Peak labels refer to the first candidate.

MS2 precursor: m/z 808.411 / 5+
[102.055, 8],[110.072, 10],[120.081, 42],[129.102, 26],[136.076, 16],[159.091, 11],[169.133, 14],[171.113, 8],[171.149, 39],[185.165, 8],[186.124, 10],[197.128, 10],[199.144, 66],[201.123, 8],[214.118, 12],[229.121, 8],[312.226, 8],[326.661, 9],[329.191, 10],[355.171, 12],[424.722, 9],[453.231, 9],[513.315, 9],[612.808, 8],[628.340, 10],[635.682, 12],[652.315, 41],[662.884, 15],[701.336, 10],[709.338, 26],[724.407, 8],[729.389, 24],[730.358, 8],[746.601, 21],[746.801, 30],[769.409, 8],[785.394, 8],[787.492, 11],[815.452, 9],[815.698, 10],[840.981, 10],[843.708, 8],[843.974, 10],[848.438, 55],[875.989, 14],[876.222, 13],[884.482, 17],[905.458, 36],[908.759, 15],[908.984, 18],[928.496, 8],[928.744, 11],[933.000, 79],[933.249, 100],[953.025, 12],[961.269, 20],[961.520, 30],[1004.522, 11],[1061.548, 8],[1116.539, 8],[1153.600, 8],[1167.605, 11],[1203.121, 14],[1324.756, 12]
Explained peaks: no ion series assigned
Candidate sequences: not identified
Observed mass: 4037.019 Da

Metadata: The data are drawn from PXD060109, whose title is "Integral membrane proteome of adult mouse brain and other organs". Biological source: Mus musculus. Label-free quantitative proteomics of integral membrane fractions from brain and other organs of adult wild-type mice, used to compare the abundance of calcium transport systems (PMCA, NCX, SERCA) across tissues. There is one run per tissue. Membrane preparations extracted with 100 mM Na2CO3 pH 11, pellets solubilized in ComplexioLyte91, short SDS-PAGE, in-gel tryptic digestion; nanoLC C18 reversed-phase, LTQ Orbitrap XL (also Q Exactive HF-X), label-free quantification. The sample: genotype: wild type; material: kidney; extract: integral membrane fraction (carbonate-extracted); time: adult. Protein digestion was performed with trypsin.